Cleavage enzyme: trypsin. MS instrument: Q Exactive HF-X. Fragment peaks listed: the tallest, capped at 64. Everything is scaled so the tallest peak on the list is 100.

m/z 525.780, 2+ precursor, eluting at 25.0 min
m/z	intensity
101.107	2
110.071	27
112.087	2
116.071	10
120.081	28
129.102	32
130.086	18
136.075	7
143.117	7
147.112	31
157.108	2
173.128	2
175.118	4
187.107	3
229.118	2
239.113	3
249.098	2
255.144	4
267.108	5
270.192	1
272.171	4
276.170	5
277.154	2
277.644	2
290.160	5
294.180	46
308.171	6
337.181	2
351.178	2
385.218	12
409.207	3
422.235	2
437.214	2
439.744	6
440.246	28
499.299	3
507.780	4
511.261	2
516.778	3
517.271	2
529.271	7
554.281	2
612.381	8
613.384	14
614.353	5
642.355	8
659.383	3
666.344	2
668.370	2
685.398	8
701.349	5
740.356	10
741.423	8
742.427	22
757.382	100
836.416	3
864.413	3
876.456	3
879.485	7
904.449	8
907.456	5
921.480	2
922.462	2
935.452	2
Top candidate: RLDGSLDFK (near certain)
Modifications: none; Chemical formula: C46H75N13O15; Calculated mass: 1049.5506 Da; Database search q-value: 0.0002; Stretches of unproven order: R1-L2, G4-S5
Assigned peaks: 101.107 [imm K], 112.087 [imm R-17], 120.081 [imm F], 129.102 [y1-18], 130.086 [y1-17], 147.112 [y1], 229.118 [LD internal], 270.192 [b2], 276.170 [y2-18], 277.154 [y2-17], 294.180 [y2], 385.218 [b3], 409.207 [y3], 511.261 [b5-18], 516.778 [prec-18^2], 517.271 [prec-17^2], 529.271 [b5], 642.355 [b6], 666.344 [y6], 740.356 [b7-17], 757.382 [b7], 876.456 [a8], 904.449 [b8]
Another precursor seems to contribute: GIHELNLPR/2 at m/z 524.80, with 175.118 [y1], 272.171 [y2], 308.171 [b3], 437.214 [b4], 499.299 [y4], 612.381 [y5], 741.423 [y6]